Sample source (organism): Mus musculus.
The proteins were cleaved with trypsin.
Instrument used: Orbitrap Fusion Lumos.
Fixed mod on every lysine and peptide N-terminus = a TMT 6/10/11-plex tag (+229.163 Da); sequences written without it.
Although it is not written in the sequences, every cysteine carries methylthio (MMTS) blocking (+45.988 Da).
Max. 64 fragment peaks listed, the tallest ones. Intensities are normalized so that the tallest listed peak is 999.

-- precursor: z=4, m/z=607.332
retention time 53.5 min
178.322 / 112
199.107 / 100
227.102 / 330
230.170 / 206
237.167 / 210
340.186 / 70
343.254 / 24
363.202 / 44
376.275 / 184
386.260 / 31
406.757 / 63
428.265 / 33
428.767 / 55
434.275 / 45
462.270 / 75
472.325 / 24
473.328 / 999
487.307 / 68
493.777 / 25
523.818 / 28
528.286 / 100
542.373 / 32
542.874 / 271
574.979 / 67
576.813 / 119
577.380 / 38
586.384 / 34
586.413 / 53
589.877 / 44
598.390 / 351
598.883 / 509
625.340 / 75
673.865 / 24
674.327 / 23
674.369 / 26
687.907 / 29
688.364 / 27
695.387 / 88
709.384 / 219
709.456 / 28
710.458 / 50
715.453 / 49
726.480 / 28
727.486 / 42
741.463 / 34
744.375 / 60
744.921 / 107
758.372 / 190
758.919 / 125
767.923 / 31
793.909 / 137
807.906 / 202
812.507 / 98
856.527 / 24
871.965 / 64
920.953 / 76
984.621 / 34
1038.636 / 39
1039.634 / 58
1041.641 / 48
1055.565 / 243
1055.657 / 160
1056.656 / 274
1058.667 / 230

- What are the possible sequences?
  ITQREES[+79.9663]PPPAVPEIPK (prob. 0.98)

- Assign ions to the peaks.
  y2	473.33
int PE	227.10
b7-98	1055.57
b11-98^2	709.38
y2^2	237.17
intact tag	230.17
b12^2	807.91
b11^2	758.37
y1	376.28
b12-98^2	758.92
b8-98^2	576.81
int PE-28	199.11
b7-98^2	528.29
y5	812.51
b14^2	920.95
int PPPAV	462.27
b9-98^2	625.34
int PEI	340.19
b14-98^2	871.97
y5^2	406.76
y3	586.41
y4	715.45
int PPPA	363.20
b10-98^2 iso1	674.37
b6^2	493.78
b10-98^2	673.87
b1	343.25
b9^2	674.33

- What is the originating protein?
  Titin (Ttn, A2ASS6), residues 10275 to 10291.

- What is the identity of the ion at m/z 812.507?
  The annotation at m/z 812.507 is y5, which stands for the last 5 residues (PEIPK), charge 1+.